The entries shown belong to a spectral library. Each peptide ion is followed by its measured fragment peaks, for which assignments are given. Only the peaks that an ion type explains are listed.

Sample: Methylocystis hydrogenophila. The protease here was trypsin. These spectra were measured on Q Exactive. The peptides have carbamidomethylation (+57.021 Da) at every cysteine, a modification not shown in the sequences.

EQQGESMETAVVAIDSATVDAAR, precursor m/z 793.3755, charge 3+
171.113,0.124 <internal AV>
175.119,0.147 <y1>
185.129,0.038 <internal AI>
201.124,0.033 <internal TV>
229.118,0.074 <internal ID>
240.097,0.145 <b2-H2O>
246.156,0.033 <y2>
258.109,0.038 <b2>
270.181,0.032 <internal AVV>
300.157,0.088 <internal AID>
315.129,0.037 <internal QGE>
317.193,0.214 <y3>
368.158,0.160 <b3-H2O>
399.226,0.034 <internal VAID>
425.179,0.076 <b4-H2O>
432.219,0.185 <y4>
531.287,0.140 <y5>
554.222,0.098 <b5-H2O>
572.233,0.082 <b5>
632.337,0.401 <y6>
641.249,0.036 <b6-H2O>
659.260,0.031 <b6>
703.374,0.211 <y7>
790.408,0.560 <y8>
887.419,0.114 <y9-H2O>
905.433,1.000 <y9>
919.343,0.038 <b8>
1000.508,0.096 <y10-H2O>
1002.378,0.072 <b9-H2O>
1018.518,0.579 <y10>
1071.543,0.074 <y11-H2O>
1073.408,0.109 <b10-H2O>
1089.554,0.654 <y11>
1091.419,0.263 <b10>
1172.493,0.087 <b11-H2O>
1188.624,0.373 <y12>
1190.498,0.174 <b11>
1287.688,0.036 <y13>
Est. probability: 0.99